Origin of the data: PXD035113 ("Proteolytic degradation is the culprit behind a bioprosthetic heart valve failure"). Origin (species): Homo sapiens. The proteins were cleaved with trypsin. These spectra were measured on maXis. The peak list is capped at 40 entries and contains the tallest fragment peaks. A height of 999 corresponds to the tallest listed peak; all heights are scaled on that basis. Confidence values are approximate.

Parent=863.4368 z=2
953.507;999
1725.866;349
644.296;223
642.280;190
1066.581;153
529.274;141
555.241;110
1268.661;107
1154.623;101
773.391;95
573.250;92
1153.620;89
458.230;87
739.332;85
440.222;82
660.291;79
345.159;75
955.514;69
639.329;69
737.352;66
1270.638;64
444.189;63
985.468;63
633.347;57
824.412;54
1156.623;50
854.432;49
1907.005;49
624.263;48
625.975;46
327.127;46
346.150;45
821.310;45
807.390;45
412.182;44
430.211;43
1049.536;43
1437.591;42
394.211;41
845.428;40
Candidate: ETNLDSLPLVDTH(cam)SK
How sure: very low
Measured neutral mass: 1724.859 Da
Explained peaks: {"b3-18": 327.13, "b4-18": 440.22, "b4": 458.23, "y4": 529.27, "b5-18": 555.24, "b5": 573.25, "b6-18": 642.28, "y5": 644.30, "b6": 660.29, "precursor-18^2": 854.43, "y8": 953.51, "y9": 1066.58, "y10": 1153.62, "y10 iso1": 1154.62, "y11": 1268.66, "precursor": 1725.87}